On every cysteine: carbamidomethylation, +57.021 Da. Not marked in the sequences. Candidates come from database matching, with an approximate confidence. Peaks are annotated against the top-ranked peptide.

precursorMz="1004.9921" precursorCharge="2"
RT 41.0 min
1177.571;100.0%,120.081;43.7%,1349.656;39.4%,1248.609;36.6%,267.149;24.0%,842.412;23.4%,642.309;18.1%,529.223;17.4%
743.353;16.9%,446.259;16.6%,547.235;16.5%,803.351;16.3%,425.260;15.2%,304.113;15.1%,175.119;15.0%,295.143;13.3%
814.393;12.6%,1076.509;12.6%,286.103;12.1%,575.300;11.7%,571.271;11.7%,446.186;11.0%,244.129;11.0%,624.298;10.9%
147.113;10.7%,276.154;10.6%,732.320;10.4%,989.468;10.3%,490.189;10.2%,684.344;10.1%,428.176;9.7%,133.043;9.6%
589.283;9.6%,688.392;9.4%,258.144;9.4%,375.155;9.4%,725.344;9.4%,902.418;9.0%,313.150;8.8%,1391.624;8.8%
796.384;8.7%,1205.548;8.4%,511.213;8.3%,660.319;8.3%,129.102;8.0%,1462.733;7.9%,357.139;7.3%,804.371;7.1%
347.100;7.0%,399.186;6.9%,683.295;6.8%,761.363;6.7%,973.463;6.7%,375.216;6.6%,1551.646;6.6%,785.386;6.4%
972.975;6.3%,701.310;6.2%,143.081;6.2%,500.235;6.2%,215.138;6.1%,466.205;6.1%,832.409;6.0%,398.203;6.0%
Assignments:
  147.113 y1
  276.154 y2
  446.259 y4
  575.300 y5
  688.392 y6
  1177.571 y10
  589.283 y10^2
  1248.609 y11
  1349.656 y12
  1462.733 y13
  143.081 b2
  244.129 b3
  446.186 b5
  547.235 b6
  660.319 b7
  761.363 b8
  832.409 b9
  129.102 y1-18
  258.144 y2-18
  313.150 b4-18
  428.176 b5-18
  529.223 b6-18
  642.309 b7-18
  743.353 b8-18
  814.393 b9-18
  215.138 TL internal
  286.103 TSD-18 internal
  304.113 TSD internal
  490.189 PYND internal
  732.320 PYNDLE internal
Proposed peptide: AATSDTLTAPYNDLEAVEK 0.99
Mods: none
Calculated monoisotopic mass: 2007.9637 Da
Bonds covered: 12 of 18

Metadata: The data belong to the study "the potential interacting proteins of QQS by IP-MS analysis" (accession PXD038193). The sample under study is from Arabidopsis thaliana. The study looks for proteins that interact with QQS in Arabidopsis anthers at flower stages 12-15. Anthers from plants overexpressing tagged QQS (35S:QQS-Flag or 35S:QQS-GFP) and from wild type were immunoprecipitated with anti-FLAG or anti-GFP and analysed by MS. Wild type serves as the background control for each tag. Experimental condition: material: anthers; time: flower stage 12-15; genotype: QQS overexpression (35S:QQS-Flag); extract: anti-FLAG immunoprecipitation. The protease here was trypsin. Precursors were fragmented using HCD; instrument: LTQ.